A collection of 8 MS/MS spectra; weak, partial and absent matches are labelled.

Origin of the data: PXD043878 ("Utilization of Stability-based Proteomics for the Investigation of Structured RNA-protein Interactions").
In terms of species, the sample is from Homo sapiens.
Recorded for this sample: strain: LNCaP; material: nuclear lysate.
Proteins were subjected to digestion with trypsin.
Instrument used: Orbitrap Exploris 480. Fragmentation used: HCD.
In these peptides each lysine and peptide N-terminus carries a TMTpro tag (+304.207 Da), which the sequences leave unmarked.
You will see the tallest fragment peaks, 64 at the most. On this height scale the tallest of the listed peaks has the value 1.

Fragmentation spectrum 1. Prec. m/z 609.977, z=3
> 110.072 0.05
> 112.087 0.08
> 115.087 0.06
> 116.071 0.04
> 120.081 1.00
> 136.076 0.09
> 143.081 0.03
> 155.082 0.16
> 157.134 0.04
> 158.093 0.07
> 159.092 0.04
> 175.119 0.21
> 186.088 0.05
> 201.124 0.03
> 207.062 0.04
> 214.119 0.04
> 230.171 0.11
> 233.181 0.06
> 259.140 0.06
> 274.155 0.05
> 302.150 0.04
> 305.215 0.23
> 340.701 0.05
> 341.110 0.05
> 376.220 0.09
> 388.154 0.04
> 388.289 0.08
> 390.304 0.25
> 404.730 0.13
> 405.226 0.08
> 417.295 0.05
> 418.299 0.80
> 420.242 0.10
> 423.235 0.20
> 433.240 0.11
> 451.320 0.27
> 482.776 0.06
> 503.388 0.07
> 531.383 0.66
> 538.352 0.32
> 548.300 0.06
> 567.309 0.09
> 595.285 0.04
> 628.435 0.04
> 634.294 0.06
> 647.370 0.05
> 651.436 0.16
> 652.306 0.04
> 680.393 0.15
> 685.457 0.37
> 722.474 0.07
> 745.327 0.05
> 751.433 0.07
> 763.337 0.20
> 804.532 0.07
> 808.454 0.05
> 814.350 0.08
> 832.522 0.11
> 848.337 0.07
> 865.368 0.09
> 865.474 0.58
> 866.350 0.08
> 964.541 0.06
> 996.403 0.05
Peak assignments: nothing assigned
Putative peptide: not identified
Neutral mass: 1826.909 Da

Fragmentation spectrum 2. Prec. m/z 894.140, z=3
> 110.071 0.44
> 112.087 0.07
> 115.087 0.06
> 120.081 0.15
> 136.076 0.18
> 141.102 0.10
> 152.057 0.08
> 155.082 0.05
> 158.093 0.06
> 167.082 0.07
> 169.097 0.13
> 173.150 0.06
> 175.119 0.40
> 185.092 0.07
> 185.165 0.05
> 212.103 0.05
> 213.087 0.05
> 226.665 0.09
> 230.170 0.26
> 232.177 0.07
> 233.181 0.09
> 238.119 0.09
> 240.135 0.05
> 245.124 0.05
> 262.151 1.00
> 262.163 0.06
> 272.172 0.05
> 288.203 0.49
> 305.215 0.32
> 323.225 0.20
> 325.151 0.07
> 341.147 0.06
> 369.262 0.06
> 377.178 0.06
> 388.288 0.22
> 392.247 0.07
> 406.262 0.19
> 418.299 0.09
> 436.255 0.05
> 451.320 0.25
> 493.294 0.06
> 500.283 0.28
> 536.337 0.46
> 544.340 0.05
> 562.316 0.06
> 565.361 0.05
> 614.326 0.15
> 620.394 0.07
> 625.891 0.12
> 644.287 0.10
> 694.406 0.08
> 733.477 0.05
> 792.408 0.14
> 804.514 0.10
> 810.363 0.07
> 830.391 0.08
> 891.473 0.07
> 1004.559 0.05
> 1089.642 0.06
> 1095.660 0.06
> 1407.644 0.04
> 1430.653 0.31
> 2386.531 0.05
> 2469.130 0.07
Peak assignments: 175.119 y1 +R, 262.151 y2 +S, 377.178 y3 +N[+0.9840], 1430.653 y13, 369.262 b1^2+ +K, 625.891 b5^2+, 158.093 y1-NH3, 245.124 y2-NH3, 341.147 PNE internal, 112.087 immonium R-NH3, 305.215 whole tag
Putative peptide: KVWLDPNETNEIANAN[+0.9840]SR
Certainty: 0.75
Close rivals: something unlisted, 0.25
Neutral mass: 2679.398 Da

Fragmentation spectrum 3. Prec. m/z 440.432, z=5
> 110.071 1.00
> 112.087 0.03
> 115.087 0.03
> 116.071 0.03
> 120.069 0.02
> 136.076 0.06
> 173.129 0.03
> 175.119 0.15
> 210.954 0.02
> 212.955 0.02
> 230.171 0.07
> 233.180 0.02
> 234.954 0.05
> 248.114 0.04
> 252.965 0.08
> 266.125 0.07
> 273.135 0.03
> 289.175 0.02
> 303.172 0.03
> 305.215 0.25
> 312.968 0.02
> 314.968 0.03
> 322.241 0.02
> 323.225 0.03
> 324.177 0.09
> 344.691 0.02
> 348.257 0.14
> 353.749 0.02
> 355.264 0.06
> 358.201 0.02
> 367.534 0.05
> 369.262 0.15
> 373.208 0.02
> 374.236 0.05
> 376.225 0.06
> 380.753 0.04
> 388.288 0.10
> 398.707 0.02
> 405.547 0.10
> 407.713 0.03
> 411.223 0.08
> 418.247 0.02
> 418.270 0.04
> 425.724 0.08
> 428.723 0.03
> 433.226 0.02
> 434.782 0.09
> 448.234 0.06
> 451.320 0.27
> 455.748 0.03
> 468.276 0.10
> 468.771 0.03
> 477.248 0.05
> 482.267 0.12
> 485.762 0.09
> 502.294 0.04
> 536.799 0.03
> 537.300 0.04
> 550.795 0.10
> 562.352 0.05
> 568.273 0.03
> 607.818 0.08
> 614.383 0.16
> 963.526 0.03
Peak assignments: 451.320 y1 +K, 425.724 b4^2+, 963.526 b5 +L, 482.267 b5^2+, 550.795 b6^2+ +H, 367.534 b6^3+, 607.818 b7^2+ +N, 405.547 b7^3+, 448.234 b8^3+ +Q, 562.352 y2-NH3, 110.071 immonium H, 112.087 immonium R-NH3, 305.215 whole tag
Putative peptide: RMEELHNQEM[+15.9949]QK via the M+1 peak
Certainty: 0.95
Share of listed intensity explained: 46%
Bonds covered: 6 of 11
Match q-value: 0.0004
Taxon: Homo sapiens
Neutral mass: 2197.124 Da (M+1 peak)

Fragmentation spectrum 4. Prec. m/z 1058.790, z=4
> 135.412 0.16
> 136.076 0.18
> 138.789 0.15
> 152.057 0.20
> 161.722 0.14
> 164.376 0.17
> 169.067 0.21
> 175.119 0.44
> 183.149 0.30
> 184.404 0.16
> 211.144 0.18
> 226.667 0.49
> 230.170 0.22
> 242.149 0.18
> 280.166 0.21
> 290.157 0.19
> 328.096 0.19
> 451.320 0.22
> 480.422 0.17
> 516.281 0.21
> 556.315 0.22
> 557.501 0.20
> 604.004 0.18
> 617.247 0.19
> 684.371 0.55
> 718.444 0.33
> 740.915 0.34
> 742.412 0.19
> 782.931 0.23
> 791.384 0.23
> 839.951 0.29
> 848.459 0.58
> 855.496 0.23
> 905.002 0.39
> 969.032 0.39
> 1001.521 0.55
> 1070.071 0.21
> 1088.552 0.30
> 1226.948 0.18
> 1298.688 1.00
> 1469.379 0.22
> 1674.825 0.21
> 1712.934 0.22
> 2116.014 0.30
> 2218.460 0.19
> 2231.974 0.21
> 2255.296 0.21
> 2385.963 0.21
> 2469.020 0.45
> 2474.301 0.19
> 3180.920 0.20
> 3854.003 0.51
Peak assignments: 175.119 y1 +R, 791.384 y7, 1001.521 y9 +PL, 1088.552 y10 +S, 1298.688 y12 +PL, 1674.825 y16, 718.444 b4, 855.496 b5 +H, 556.315 b7^2+ +QQ, 684.371 b9^2+ +QQ, 740.915 b10^2+ +L, 848.459 b12^2+ +TN, 905.002 b13^2+ +L, 969.032 b14^2+ +Q, 1070.071 b16^2+ +MA, 782.931 b11-NH3^2+, 839.951 b12-NH3^2+, 183.149 PL-CO internal, 211.144 PL internal, 242.149 QL internal
Putative peptide: QTIAHQQQQLTNLQMAAVTM[+15.9949]GFGDPLSPLQSMAAQR via the M+1 peak
Certainty: 0.80
Close rivals: QTIAHQQQQLTNLQM[+15.9949]AAVTMGFGDPLSPLQSMAAQR via the M+1 peak, 0.05
The site of the modification is ambiguous.
Taxon: Homo sapiens
Neutral mass: 4231.131 Da (M+1 peak)

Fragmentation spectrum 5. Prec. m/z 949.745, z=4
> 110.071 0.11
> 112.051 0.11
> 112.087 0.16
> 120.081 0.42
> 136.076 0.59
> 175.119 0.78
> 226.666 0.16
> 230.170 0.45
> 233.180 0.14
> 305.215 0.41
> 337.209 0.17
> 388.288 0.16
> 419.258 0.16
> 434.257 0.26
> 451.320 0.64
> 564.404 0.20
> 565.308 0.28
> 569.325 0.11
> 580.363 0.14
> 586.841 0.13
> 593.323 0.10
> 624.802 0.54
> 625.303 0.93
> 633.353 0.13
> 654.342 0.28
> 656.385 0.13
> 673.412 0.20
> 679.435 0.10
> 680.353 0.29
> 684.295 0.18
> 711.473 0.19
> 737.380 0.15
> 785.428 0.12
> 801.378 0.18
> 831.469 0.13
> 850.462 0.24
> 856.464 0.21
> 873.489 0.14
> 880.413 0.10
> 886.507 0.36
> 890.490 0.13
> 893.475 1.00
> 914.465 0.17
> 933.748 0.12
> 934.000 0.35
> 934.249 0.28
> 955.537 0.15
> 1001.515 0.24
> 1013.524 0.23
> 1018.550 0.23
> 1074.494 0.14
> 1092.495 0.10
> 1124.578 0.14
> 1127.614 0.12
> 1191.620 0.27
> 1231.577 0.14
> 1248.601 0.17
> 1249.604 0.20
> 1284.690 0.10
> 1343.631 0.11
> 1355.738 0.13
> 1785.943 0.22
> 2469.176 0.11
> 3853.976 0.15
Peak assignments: 175.119 y1 +R, 673.412 y6, 337.209 y6^2+, 873.489 y8 +AE, 586.841 y11^2+ +SLV, 1785.943 y17, 893.475 y17^2+, 1001.515 y19^2+ +TN[+0.9840], 850.462 y21^3+ +KD, 434.257 b1 +E, 654.342 b3 +YG, 801.378 b4 +M[+15.9949], 914.465 b5 +I, 656.385 y6-NH3, 785.428 y7-NH3, 856.464 y8-NH3, 955.537 y9-NH3, 1284.690 y12-NH3, 1355.738 y13-NH3, 737.380 b4-CH4SO, 1013.524 b6-CH4SO, 831.469 b9-H2O^2+, 569.325 a2, 933.748 prec-CH4SO^4+, 112.087 immonium R-NH3, 136.076 immonium Y, 305.215 whole tag, 934.000 prec-CH4SO^4+ M+1, 934.249 prec-CH4SO^4+ M+2
Putative peptide: EYGM[+15.9949]IYLGKDTN[+0.9840]GENIAESLVAEGLATRR
Certainty: 0.90
Share of listed intensity explained: 48%
Bonds covered: 11 of 28
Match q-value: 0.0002
Taxon: Homo sapiens
Neutral mass: 3794.951 Da

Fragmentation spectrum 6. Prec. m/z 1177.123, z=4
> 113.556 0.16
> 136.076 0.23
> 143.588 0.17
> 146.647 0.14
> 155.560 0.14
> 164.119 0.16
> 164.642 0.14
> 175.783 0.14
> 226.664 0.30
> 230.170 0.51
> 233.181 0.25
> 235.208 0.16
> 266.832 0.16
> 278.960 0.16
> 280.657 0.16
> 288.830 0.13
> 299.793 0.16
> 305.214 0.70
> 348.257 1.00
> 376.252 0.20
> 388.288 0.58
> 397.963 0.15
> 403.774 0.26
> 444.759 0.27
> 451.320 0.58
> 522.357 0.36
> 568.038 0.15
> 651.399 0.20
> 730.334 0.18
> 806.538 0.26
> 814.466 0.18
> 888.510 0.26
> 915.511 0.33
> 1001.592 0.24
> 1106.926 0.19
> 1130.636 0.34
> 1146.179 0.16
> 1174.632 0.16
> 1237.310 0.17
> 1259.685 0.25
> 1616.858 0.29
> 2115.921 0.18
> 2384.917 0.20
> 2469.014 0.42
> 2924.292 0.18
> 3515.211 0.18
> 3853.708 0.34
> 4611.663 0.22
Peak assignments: 451.320 y1 +K, 522.357 y2 +A, 651.399 y3 +E, 814.466 y4 +Y, 915.511 y5 +T, 1616.858 y11, 1174.632 y15^2+, 888.510 b2 +C[+47.9847]K, 444.759 b2^2+, 1001.592 b3 +L, 1130.636 b4 +E, 1259.685 b5 +E, 136.076 immonium Y, 305.214 whole tag
Putative peptide: C[+47.9847]KLEEMGFKDTDPDSKPFSLQETYEAK
Certainty: 0.40
Close rivals: something unlisted, 0.60
Neutral mass: 4704.463 Da

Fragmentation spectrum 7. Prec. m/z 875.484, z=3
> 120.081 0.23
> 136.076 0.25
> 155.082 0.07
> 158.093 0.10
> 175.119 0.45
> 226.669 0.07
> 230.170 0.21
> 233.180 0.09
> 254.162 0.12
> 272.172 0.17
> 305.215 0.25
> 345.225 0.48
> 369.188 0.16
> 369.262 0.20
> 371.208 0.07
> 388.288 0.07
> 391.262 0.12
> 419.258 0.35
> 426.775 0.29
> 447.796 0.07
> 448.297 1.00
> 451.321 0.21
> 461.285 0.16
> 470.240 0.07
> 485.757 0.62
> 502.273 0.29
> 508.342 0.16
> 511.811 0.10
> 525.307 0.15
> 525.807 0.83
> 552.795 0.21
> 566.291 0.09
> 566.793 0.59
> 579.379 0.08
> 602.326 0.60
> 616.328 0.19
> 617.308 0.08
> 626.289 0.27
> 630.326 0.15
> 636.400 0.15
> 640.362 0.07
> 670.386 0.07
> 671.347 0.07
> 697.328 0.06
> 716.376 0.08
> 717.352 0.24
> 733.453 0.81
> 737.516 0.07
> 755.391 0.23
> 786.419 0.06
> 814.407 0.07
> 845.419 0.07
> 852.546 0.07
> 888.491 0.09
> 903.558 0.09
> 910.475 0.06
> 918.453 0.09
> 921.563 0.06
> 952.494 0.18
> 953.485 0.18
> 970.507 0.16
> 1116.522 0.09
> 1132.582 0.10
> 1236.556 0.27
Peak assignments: 451.321 y1 +K, 508.342 y2 +G, 579.379 y3 +A, 636.400 y4 +G, 733.453 y5 +P, 903.558 y7 +GL, 737.516 b1 +K, 369.262 b1^2+, 852.546 b2 +D, 426.775 b2^2+, 502.273 b3^2+ +C[+47.9847], 1132.582 b4 +E, 566.793 b4^2+, 616.328 b5^2+ +V, 305.215 whole tag
Putative peptide: KDC[+47.9847]EVVMM[+15.9949]IGLPGAGK
Certainty: 0.50
Close rivals: KDC[+47.9847]EVVM[+15.9949]MIGLPGAGK, 0.40
The site of the modification is ambiguous.
Taxon: Homo sapiens
Neutral mass: 2623.430 Da

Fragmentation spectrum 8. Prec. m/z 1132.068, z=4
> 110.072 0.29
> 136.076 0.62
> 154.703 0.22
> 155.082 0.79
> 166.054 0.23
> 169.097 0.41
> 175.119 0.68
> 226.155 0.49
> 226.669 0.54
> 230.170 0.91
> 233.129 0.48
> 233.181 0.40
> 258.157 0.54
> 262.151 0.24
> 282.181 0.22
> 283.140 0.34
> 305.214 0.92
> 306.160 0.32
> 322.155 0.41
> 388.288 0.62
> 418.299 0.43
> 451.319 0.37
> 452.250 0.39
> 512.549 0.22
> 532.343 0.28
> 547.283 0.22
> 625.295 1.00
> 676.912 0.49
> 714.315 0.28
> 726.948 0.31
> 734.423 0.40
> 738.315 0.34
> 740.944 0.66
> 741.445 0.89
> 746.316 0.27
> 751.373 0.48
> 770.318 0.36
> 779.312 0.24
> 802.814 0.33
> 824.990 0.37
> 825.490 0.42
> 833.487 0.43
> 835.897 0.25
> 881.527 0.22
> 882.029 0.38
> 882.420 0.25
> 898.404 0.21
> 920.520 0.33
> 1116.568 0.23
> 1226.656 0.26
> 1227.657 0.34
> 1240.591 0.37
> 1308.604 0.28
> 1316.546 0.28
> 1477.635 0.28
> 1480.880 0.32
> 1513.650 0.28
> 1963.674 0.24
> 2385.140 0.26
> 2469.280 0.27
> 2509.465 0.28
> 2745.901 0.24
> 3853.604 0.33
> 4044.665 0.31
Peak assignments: 175.119 y1 +R, 262.151 y2 +S, 625.295 y5 +FSE, 1308.604 y21^2+, 418.299 b1 +L, 532.343 b2 +N, 734.423 b4 +VC, 833.487 b5 +V, 920.520 b6 +S, 676.912 b7^2+ +K, 1480.880 b8 +Q, 740.944 b8^2+, 824.990 b10^2+ +PA, 881.527 b11^2+ +I, 282.181 PAI internal, 283.140 PGQ internal, 136.076 immonium Y, 305.214 whole tag, 741.445 b8^2+ M+1, 825.490 b10^2+ M+1, 882.029 b11^2+ M+1
Putative peptide: LNVCVSKQPAIM[+15.9949]PGQSYGLEDGSCSYKDFSESR via the M+1 peak
Certainty: 0.85
Close rivals: something unlisted, 0.15
Share of listed intensity explained: 40%
Bonds covered: 13 of 32
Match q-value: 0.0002
Taxon: Homo sapiens
Neutral mass: 4524.243 Da (M+1 peak)